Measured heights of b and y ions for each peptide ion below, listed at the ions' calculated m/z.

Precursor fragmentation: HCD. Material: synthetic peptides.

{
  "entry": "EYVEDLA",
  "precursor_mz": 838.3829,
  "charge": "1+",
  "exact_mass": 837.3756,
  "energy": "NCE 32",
  "mz": [203.1390, 293.1132, 318.1660, 392.1816, 521.2242, 636.2512, 749.3352],
  "int": [12, 100, 3, 25, 13, 11, 2],
  "ann": ["y2", "b2", "y3", "b3", "b4", "b5", "b6"]
}

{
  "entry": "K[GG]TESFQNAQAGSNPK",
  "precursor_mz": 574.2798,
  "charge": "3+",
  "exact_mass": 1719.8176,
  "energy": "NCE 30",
  "mz": [147.1128, 244.1656, 344.1928, 358.2085, 418.2009, 475.2223, 502.2620, 510.7409, 560.2675, 573.2991, 574.7702, 689.3233, 701.3577, 707.3359, 772.3948, 835.3945, 886.4377, 949.4374, 1020.4745],
  "int": [9, 18, 8, 6, 13, 20, 49, 22, 13, 100, 28, 11, 51, 35, 19, 22, 20, 12, 7],
  "ann": ["y1", "y2", "b2", "y3", "b6^2", "b7^2", "y5", "b8^2", "b4", "y6", "b9^2", "y13^2", "y7", "b5", "y8", "b6", "y9", "b7", "b8"]
}

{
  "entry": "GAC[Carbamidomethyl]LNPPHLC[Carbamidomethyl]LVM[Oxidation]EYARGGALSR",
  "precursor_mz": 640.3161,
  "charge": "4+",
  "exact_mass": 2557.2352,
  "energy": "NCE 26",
  "mz": [129.0659, 289.0965, 402.1806, 516.2235, 613.8010, 616.9785, 649.3293, 681.6803, 719.6946, 757.3893, 799.8925, 810.7328, 856.4346, 924.9640, 973.4904, 1022.0168],
  "int": [3, 18, 2, 3, 1, 6, 7, 100, 34, 19, 3, 17, 3, 1, 5, 4],
  "ann": ["b2", "b3", "b4", "b5", "y11^2", "y16^3", "y17^3", "y18^3", "y19^3", "y20^3", "y14^2", "y21^3", "y15^2", "y16^2", "y17^2", "y18^2"]
}

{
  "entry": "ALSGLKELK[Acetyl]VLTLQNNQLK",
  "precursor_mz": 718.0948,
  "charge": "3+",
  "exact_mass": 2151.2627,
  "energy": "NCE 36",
  "mz": [147.1128, 185.1284, 260.1969, 272.1605, 329.1819, 388.2554, 442.2660, 491.8002, 502.2984, 541.3344, 570.3610, 616.3413, 648.4003, 699.4036, 744.3999, 812.4876, 857.4839, 958.5316, 982.5931, 1071.6157, 1081.6616, 1170.6841],
  "int": [36, 47, 25, 15, 16, 17, 21, 22, 24, 43, 5, 49, 5, 28, 63, 51, 54, 100, 83, 51, 50, 23],
  "ann": ["y1", "b2", "y2", "b3", "b4", "y3", "b5", "b9^2", "y4", "b10^2", "b6", "y5", "b12^2", "b7", "y6", "b8", "y7", "y8", "b9", "y9", "b10", "y10"]
}

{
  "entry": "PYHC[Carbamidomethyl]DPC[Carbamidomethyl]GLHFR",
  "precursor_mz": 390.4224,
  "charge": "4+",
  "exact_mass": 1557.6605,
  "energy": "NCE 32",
  "mz": [175.1190, 199.5948, 230.1268, 279.6101, 286.6688, 296.1499, 315.1795, 322.1874, 337.1236, 395.1949, 398.1823, 433.5221, 443.7213, 459.2463, 487.8765, 494.1760, 501.2347, 558.2130, 572.3303, 581.2501, 629.3518, 673.2399, 789.3824, 886.4352, 987.3447],
  "int": [40, 20, 43, 14, 4, 9, 8, 84, 47, 30, 31, 19, 76, 85, 3, 2, 4, 2, 17, 3, 100, 22, 91, 34, 3],
  "ann": ["y1", "b3^2", "y3^2", "b4^2", "y4^2", "y7^3", "y5^2", "y2", "b5^2", "y6^2", "b3", "y10^3", "y7^2", "y3", "y11^3", "b8^2", "y8^2", "b4", "y4", "y9^2", "y5", "b5", "y6", "y7", "b8"]
}

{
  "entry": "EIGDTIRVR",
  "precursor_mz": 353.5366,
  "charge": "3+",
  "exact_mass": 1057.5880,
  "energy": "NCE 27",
  "mz": [175.1190, 272.1899, 322.7137, 380.2272, 408.7379, 465.2800],
  "int": [3, 1, 26, 5, 100, 4],
  "ann": ["y1", "y4^2", "y5^2", "y6^2", "y7^2", "y8^2"]
}

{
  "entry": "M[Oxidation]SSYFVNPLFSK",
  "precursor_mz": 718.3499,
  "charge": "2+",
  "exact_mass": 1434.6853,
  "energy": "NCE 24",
  "mz": [147.1128, 234.1448, 235.0747, 322.1067, 381.2133, 476.2686, 485.1701, 494.2973, 557.8002, 591.3501, 601.3162, 632.2385, 705.3930, 731.3069, 804.4614, 845.3498, 951.5298, 1055.4867, 1114.5931, 1201.6252, 1288.6572],
  "int": [5, 31, 100, 22, 27, 3, 14, 3, 3, 59, 2, 15, 75, 11, 68, 9, 89, 5, 66, 60, 16],
  "ann": ["y1", "y2", "b2", "b3", "y3", "y8^2", "b4", "y4", "y9^2", "y5", "y10^2", "b5", "y6", "b6", "y7", "b7", "y8", "b9", "y9", "y10", "y11"]
}

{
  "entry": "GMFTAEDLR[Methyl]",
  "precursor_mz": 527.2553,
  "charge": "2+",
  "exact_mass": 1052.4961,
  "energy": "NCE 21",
  "mz": [189.0692, 189.1346, 302.2187, 336.1376, 359.6901, 417.2456, 433.2243, 437.1853, 498.7446, 508.2224, 546.2882, 617.3253, 637.2650, 718.3730, 752.2920, 865.4414],
  "int": [28, 5, 17, 25, 2, 10, 100, 17, 2, 9, 37, 63, 2, 83, 2, 55],
  "ann": ["b2", "y1", "y2", "b3", "y6^2", "y3", "y7^2", "b4", "y8^2", "b5", "y4", "y5", "b6", "y6", "b7", "y7"]
}

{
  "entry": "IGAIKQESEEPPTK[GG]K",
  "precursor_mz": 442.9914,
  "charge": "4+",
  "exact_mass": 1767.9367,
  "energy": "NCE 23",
  "mz": [147.1128, 171.1128, 242.1499, 294.1792, 342.7056, 355.2340, 370.7187, 389.2507, 414.2347, 478.7560, 483.3289, 490.2984, 509.9386, 515.2642, 533.6177, 543.2773, 552.6248, 587.3511, 591.8037, 684.4039, 707.8622, 740.4301, 764.4043, 813.4465, 827.4622, 956.5048, 1085.5474],
  "int": [3, 18, 9, 7, 100, 4, 2, 4, 3, 11, 2, 16, 2, 3, 10, 42, 37, 57, 10, 48, 4, 3, 2, 2, 2, 8, 5],
  "ann": ["y1", "b2", "b3", "y4^2", "y5^2", "b4", "b7^2", "y2", "b8^2", "b9^2", "b5", "y3", "y12^3", "y8^2", "y13^3", "b10^2", "y14^3", "y4", "b11^2", "y5", "y11^2", "b7", "y12^2", "y6", "b8", "b9", "b10"]
}